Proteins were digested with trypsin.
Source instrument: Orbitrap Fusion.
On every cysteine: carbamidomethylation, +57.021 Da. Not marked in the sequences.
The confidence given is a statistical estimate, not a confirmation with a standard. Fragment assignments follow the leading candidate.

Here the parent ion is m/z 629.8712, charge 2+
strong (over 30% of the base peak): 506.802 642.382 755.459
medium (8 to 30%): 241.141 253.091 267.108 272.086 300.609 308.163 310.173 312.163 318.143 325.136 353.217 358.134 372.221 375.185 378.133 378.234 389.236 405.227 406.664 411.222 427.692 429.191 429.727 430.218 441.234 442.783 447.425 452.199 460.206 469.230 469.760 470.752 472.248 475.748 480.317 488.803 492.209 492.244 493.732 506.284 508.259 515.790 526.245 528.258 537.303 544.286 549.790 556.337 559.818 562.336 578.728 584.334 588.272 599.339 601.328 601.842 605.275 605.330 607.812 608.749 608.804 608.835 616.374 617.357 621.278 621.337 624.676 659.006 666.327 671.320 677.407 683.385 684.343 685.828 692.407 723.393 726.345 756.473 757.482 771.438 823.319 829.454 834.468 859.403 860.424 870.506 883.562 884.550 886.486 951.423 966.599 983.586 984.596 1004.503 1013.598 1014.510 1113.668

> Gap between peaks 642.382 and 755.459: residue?
The gap comes to 113.077. The residue that fits is leucine or isoleucine (L/I), residue mass 113.084.

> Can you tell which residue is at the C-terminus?
K = lysine.

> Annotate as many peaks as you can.
y7++ (378.234), y3 (389.236), y9++ (506.802), y10++ (556.337), b5 (617.357), y6 (642.382), y7 (755.459), b7 (771.438), b8 (870.506), y8 (883.562), b9 (983.586)

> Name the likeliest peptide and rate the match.
FVEKLPGVLEK [0.99]

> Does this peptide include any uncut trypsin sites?
The number of missed sites is 1: after K4.

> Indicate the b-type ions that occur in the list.
b5, b7, b8 and b9.

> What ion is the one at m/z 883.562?
The ion observed at m/z 883.562 is y8. It represents the last 8 residues (KLPGVLEK), charge 1+.